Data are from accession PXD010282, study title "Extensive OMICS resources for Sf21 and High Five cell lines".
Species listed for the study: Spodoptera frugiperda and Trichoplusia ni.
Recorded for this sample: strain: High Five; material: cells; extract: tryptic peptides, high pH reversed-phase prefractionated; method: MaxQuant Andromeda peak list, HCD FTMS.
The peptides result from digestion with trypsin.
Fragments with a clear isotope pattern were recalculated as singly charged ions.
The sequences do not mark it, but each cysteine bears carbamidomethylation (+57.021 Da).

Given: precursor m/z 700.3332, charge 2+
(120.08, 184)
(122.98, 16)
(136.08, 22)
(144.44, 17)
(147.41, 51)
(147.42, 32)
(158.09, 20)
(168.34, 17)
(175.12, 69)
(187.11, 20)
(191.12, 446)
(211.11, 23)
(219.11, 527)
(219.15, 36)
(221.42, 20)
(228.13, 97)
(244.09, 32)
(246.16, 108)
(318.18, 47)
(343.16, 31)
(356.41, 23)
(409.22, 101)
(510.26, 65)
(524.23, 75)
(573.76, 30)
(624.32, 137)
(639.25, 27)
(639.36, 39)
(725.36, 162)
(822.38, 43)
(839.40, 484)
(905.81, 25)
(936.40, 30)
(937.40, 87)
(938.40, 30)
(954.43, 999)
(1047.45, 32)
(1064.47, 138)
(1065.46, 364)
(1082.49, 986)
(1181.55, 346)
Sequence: AFVQDNTNTYAR
Estimated probability: 0.99
Modifications: none; Precursor error: -0.7 ppm; Intensity explained: 89%; Bond coverage: 9 of 11; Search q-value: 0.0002; Source protein: Vanin-like protein 3 (LOC113503224, A0A7E5WJL4); Protein positions: 365-376; Neutral mass: 1398.652 Da; Order not shown by the fragments: A1-F2, T7-N8
Annotated peaks: 954.43 is y8, 1082.49 is y9, 219.11 is b2, 839.40 is y7, 191.12 is a2, 1065.46 is y9-NH3, 1181.55 is y10, 120.08 is F immonium, 725.36 is y6, 1064.47 is y9-H2O, 246.16 is y2, 409.22 is y3, 228.13 is VQ internal, 937.40 is y8-NH3, 175.12 is y1, 510.26 is y4, 318.18 is b3, 822.38 is y7-NH3, 244.09 is QD internal, 343.16 is VQD internal, 136.08 is Y immonium, 158.09 is y1-NH3